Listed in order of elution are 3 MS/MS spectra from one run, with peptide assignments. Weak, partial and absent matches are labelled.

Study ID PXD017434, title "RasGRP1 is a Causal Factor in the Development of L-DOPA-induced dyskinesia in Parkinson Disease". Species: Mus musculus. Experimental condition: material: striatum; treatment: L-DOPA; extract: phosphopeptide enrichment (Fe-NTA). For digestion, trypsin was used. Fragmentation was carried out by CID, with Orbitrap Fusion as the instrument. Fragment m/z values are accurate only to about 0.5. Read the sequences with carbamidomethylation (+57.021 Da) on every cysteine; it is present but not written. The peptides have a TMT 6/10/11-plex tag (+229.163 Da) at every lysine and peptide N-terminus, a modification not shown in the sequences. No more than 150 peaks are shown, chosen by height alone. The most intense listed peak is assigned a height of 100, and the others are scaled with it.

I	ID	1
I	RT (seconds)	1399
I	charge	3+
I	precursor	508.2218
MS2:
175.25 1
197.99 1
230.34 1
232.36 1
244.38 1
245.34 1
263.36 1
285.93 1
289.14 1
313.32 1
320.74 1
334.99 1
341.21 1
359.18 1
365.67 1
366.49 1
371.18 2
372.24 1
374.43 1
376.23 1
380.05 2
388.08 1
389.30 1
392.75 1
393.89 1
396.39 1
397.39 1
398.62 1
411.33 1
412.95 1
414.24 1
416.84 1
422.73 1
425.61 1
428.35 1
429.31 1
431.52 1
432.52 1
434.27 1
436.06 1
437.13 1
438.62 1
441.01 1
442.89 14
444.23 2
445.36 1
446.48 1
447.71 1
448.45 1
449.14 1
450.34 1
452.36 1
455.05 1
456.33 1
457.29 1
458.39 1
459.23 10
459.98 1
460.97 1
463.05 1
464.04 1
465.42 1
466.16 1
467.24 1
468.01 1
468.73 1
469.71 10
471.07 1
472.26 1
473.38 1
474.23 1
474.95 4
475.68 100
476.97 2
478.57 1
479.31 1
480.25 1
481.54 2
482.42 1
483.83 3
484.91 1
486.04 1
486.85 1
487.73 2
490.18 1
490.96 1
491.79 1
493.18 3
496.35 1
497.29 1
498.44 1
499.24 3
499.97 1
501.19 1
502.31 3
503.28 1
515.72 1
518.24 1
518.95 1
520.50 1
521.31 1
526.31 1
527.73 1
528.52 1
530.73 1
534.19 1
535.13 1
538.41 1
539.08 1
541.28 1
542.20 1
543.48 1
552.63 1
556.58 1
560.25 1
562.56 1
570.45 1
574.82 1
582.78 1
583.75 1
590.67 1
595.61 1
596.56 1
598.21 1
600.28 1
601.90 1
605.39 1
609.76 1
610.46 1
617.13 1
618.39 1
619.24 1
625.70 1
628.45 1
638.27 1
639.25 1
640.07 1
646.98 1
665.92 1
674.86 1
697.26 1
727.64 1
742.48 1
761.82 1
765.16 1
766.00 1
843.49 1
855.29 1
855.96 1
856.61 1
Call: ES[+79.9663]SRDTS[+79.9663]PVR
Reliability: low, 60%
Runners-up: ESS[+79.9663]RDTS[+79.9663]PVR (very low, 25%); something else (very low, 15%)
These differ only in where the modification sits.
Precursor neutral mass: 1521.644 Da
Peaks accounted for for the leading candidate: 442.89 -> b5++; 475.68 -> parent-H3PO4+++; 493.18 -> b6++; 499.24 -> y8++; 502.31 -> parent-H2O+++

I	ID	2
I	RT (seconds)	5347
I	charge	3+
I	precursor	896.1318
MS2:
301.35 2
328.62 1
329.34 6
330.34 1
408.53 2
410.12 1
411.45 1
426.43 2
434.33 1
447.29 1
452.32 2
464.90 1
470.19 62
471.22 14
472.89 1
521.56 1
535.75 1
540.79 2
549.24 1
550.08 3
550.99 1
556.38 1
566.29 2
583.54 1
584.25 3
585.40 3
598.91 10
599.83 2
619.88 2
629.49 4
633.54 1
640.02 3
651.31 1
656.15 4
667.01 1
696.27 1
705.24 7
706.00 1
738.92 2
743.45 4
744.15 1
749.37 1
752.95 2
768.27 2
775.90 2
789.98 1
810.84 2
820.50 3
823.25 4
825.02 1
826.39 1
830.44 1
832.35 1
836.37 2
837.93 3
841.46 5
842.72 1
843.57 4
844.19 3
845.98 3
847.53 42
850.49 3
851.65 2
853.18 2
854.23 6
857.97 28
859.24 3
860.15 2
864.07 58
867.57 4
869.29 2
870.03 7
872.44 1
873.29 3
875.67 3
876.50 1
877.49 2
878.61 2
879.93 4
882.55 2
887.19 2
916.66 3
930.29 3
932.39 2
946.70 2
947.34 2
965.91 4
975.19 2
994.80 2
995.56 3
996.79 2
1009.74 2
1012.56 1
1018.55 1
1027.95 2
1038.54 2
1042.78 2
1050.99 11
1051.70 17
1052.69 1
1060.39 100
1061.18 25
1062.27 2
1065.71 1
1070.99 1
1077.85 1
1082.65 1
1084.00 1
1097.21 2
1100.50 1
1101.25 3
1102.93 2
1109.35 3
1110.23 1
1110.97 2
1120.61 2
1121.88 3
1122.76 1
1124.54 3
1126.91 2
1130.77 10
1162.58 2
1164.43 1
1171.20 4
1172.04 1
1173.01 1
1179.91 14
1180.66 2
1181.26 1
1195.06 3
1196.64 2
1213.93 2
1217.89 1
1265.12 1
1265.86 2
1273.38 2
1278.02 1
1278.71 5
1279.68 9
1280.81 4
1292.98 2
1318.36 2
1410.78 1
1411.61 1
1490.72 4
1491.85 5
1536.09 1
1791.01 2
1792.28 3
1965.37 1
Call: VPSAPGQESPVPDT[+79.9663]KSTPPTR
Reliability: low, 40%
Runners-up: VPSAPGQESPVPDTKST[+79.9663]PPTR (very low, 35%); VPSAPGQESPVPDTKS[+79.9663]TPPTR (very low, 20%)
These differ only in where the modification sits.
Precursor neutral mass: 2685.374 Da
Peaks accounted for for the leading candidate: 329.34 -> b1; 426.43 -> b2; 452.32 -> y4-H2O; 470.19 -> y4; 471.22 -> y4 isotope; 550.08 -> y8-H3PO4++; 584.25 -> b4; 598.91 -> y8++; 640.02 -> b11++; 836.37 -> b14++; 975.19 -> y15++; 995.56 -> b8; 1038.54 -> y18-H3PO4++; 1051.70 -> y17++; 1060.39 -> b17-H3PO4++; 1130.77 -> y20-H3PO4++; 1179.91 -> y20++; 1278.71 -> b11

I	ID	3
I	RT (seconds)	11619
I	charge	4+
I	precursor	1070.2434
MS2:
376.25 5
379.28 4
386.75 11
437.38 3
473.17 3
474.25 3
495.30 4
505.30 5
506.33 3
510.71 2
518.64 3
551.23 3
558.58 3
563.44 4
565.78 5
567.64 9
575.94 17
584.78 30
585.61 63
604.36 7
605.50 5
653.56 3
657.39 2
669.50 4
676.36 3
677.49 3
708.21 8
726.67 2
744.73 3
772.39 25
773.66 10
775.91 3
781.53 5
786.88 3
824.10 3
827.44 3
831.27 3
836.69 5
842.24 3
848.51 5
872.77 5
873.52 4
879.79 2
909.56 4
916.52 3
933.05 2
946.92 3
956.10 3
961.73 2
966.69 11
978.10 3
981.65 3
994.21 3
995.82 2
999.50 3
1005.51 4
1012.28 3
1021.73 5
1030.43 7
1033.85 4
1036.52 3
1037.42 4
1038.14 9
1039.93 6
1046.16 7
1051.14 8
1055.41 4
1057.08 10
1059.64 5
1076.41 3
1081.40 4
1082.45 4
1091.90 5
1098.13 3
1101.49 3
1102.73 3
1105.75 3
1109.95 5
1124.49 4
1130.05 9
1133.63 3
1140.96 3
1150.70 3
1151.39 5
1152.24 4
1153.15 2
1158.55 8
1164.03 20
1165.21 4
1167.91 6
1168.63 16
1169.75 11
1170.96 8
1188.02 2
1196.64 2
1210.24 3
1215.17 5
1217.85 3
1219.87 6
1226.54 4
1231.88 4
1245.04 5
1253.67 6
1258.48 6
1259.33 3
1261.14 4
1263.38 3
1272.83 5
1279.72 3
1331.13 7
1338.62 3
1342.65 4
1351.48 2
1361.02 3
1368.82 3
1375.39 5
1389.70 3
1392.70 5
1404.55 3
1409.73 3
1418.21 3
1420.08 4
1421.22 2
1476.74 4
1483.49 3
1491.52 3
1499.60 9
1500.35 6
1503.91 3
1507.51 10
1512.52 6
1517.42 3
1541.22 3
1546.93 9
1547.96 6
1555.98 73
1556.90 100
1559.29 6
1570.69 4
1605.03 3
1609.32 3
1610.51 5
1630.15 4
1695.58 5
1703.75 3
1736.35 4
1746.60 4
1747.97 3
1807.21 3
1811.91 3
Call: GHDLS[+79.9663]PLASDILTNTSGS[+79.9663]M[+15.9949]DEGDDYLPPTTPAVEK
Reliability: very low, 20%
Runners-up: GHDLS[+79.9663]PLASDILTNTS[+79.9663]GSM[+15.9949]DEGDDYLPPTTPAVEK (very low, 20%); GHDLS[+79.9663]PLASDILTNT[+79.9663]SGSM[+15.9949]DEGDDYLPPTTPAVEK (very low, 10%); GHDLS[+79.9663]PLASDILT[+79.9663]NTSGSM[+15.9949]DEGDDYLPPTTPAVEK (very low, 5%); something else (low, 45%)
These differ only in where the modification sits.
Precursor neutral mass: 4276.944 Da
Peaks accounted for for the leading candidate: 376.25 -> y1; 386.75 -> y5++; 505.30 -> y2; 584.78 -> y9++; 604.36 -> y3; 772.39 -> y5; 873.52 -> y6; 916.52 -> b6; 966.69 -> b16++; 1168.63 -> y9; 1169.75 -> y9 isotope; 1253.67 -> b22-H3PO4++; 1368.82 -> b24-H3PO4++; 1499.60 -> b25++; 1555.98 -> b26++